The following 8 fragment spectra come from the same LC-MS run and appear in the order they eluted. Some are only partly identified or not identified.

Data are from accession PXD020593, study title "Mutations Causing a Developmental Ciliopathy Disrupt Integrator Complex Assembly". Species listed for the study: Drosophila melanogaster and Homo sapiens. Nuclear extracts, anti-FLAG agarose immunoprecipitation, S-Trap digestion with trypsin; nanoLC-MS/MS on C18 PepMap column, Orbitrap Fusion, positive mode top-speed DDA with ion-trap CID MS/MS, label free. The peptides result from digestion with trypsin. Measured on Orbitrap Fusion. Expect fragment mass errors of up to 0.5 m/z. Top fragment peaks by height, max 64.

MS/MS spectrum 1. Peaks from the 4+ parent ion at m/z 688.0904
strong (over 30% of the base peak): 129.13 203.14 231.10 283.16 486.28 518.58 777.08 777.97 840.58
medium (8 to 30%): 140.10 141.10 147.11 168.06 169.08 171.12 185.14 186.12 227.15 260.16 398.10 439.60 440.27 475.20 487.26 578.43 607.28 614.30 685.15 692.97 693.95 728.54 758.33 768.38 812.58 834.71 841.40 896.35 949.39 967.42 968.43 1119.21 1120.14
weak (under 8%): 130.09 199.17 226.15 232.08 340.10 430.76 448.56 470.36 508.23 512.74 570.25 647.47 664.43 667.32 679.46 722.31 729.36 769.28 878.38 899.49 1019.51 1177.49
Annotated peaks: y1-H2O (129.13), y1 (147.11), a2 (203.14), b2 (231.10), y2 (260.16), y4 (486.28), y4 isotope (487.26), y15 3+ (518.58), y10 2+ (578.43), y5 (614.30), y12 2+ (664.43), b7 (667.32), y13 2+ (692.97), y14 2+ (728.54), y15-NH3 2+ or y15-H2O 2+ (768.38), y15 2+ (777.08), y16 2+ (812.58), y26 3+ (840.58), y18 2+ (899.49), b21-NH3 2+ or b21-H2O 2+ (967.42), y23 2+ (1119.21)
Likeliest peptide: TEPGKPGAVDSSAPAGGN(deam)QNNNAKPEIK [toss-up]; or TEPGKPGAVDSSAPAGGNQN(deam)NNAKPEIK [long shot]; or TEPGKPGAVDSSAPAGGNQNNN(deam)AKPEIK [long shot]; or TEPGKPGAVDSSAPAGGNQNN(deam)NAKPEIK [long shot]
The fragments leave the site open.
Source protein: F-box-like/WD repeat-containing protein ebi (ebi, Q95RJ9)
Location: 98-125
Neutral mass: 2748.332 Da

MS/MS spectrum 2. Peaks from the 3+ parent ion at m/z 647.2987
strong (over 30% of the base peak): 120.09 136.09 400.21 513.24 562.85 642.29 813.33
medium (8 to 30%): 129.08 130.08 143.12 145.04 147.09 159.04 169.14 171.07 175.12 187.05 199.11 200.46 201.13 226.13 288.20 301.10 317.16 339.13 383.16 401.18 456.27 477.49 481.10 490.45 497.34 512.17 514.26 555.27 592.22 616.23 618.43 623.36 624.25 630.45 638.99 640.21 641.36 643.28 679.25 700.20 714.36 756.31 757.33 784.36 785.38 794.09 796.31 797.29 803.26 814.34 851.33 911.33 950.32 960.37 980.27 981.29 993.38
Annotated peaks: imm. F (120.09), imm. Y (136.09), y1 (175.12), y3-NH3 (383.16), y3 (400.21), y3 isotope (401.18), y4 (513.24), y4 isotope (514.26), b10-H2O 2+ (555.27), b5 (592.22), y5 (642.29), y5 isotope (643.28), b6 (679.25), b13 2+ (714.36), y6 (756.31), y7-NH3 (796.31), y7-NH3 isotope (797.29), y14 2+ (803.26), y7 (813.33), y7 isotope (814.34), b8 (851.33), y8 (960.37), b9 (980.27), b9 isotope (981.29)
Likeliest peptide: YGNKESN(deam)GEFGNELPQR [near certain]
Neutral mass: 1938.874 Da

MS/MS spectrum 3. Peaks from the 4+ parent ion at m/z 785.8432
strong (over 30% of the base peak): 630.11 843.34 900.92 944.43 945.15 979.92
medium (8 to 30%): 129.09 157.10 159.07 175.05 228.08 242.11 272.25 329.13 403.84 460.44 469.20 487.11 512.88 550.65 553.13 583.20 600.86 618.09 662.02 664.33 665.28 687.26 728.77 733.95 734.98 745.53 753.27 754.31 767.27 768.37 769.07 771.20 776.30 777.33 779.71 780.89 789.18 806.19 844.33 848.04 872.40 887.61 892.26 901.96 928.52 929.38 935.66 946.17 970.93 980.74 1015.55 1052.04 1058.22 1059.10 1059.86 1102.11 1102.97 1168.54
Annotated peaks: y1-H2O (157.10), imm. W (159.07), y1 (175.05), y2 (272.25), y5 (630.11), b6 (734.98), b7 (806.19), y15 2+ (843.34), y16 2+ or b18 2+ (900.92), y17 2+ (944.43), y18 2+ (979.92), y8 or y19 2+ (1015.55), y20 2+ (1059.10)
Likeliest peptide: WSSEMNAMSSAASN(deam)GSSNTSHKQEWATPR [very likely]
Source protein: Caprin homolog (Capr, Q9I7D3)
Location: 746-774
Neutral mass: 3139.344 Da

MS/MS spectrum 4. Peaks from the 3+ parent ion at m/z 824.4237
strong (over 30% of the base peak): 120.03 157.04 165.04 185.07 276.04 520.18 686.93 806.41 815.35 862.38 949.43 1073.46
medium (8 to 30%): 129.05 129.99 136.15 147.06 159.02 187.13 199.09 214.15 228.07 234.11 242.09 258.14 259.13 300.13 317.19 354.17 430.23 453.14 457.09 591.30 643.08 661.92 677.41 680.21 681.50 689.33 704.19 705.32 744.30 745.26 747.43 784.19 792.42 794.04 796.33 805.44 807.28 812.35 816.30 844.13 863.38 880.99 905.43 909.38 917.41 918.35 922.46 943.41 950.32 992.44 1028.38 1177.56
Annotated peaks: y1-H2O (129.05), y1 (147.06), a2 (157.04), b2 (185.07), y2 (234.11), b9 2+ (453.14), y5 (520.18), y6 (591.30), y7 (704.19), b8 (792.42), b16-H2O 2+ (796.33), y8 or b16 2+ (805.44), y9 (862.38), y9 isotope (863.38), b9 (905.43), y10 (949.43), y10 isotope (950.32), b10 (992.44), b11-H2O (1073.46)
Likeliest peptide: ALLGNVHSLSVQN(deam)GMSGTLASAQSK [very likely]
Source protein: GIGYF family protein Gyf (Gyf, Q7KQM6)
Location: 1125-1149
Neutral mass: 2470.249 Da

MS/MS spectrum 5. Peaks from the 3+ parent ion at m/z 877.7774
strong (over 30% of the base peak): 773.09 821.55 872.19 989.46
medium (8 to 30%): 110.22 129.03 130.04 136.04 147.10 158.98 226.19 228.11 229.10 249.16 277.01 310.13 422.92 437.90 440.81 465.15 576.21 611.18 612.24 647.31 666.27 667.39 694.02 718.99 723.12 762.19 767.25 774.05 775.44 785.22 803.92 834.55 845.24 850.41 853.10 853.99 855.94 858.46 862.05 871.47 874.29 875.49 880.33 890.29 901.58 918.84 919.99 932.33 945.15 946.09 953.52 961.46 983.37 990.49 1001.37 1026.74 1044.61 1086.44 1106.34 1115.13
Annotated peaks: imm. H (110.22), y1-H2O (129.03), imm. Y (136.04), y1 (147.10), imm. W (158.98), b2 (226.19), y2 (310.13), y7 2+ (440.81), y10 2+ (647.31), y5 (666.27), y5 isotope (667.39), y6 (767.25), y13 2+ (773.09), b6 (775.44), y14 2+ (821.55), y7 (880.33), b7 (890.29), b16 2+ (932.33), b8 (989.46), b8 isotope (990.49), b9 (1086.44)
Likeliest peptide: KPSLYWDVPPPGFEHITPMQYK isolated at M+1 [near certain]
Source protein: Splicing factor U2AF 50 kDa subunit (U2af50, Q24562)
Location: 39-60
Neutral mass: 2630.310 Da (M+1 peak)

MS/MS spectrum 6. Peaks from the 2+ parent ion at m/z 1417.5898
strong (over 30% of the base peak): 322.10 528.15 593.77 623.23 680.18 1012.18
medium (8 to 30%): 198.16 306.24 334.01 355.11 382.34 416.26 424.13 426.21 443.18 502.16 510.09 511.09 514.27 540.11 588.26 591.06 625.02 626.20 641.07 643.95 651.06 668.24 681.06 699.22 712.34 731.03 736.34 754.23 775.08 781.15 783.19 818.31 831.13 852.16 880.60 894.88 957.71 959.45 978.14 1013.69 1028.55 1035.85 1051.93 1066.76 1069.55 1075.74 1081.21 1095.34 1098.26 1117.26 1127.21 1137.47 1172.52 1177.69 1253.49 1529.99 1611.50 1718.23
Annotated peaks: y2 (322.10), b5-H2O (510.09), b5 (528.15), y5 or b6-H2O (623.23), y6 (680.18), y6 isotope (681.06), b7-H2O (736.34), b7 (754.23), y9 (1012.18), y10 (1127.21), y22 2+ (1253.49)
Likeliest peptide: LSQQALIDC(cam)SWAYGNN(deam)GC(cam)DGGEDFR [likely]
Neutral mass: 2833.165 Da

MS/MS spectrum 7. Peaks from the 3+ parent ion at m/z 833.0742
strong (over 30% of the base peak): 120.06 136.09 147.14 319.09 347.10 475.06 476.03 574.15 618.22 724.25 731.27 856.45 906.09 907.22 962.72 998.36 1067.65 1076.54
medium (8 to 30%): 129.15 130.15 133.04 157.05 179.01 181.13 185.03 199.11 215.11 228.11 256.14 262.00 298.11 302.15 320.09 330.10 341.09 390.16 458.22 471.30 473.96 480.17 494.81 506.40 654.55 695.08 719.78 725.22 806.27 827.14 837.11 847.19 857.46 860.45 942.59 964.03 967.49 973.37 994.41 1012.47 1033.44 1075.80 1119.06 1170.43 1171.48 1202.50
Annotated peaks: imm. F (120.06), a1 (133.04), imm. Y (136.09), y1 (147.14), a2 (319.09), b2 (347.10), b3 (475.06), y4 (480.17), b4 (574.15), y11 2+ (654.55), y12 2+ (719.78), y6 (724.25), y14 2+ (806.27), precursor-H2O 3+ (827.14), y15 2+ (856.45), y16 2+ (906.09), y17 2+ (962.72), y18 2+ (1012.47), y19 2+ (1076.54), y10 (1170.43), y10 isotope (1171.48)
Likeliest peptide: C(cam)WQVIVTN(deam)GMHGFELPFGYLK [likely]
Neutral mass: 2496.201 Da

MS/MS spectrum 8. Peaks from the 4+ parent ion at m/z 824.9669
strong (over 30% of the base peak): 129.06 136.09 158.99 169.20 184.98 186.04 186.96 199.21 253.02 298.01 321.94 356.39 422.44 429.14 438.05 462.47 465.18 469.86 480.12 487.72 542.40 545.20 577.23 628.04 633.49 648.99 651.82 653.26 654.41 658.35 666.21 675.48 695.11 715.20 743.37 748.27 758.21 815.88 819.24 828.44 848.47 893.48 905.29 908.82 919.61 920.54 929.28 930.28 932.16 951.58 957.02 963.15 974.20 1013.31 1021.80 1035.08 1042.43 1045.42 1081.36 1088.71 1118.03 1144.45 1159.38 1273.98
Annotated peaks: b2 (184.98), b3 (298.01), y4 (545.20), y5 (658.35), y6 (715.20), y7 (828.44), y8 (929.28), b19 2+ or y17 2+ (1013.31), y9 (1042.43)
Likeliest peptide: LALIGNGLGTEMTHQLYVLQTLTLGLLEKR isolated at M+1 [likely]; or LALIGN(deam)GLGTEMTHQLYVLQTLTLGLLEKR [long shot]
Deamidation and a 13C precursor both add about 1 Da.
Source protein: RE62284p (Ced-12, Q8MS15)
Location: 270-299
Neutral mass: 3295.838 Da (M+1 peak)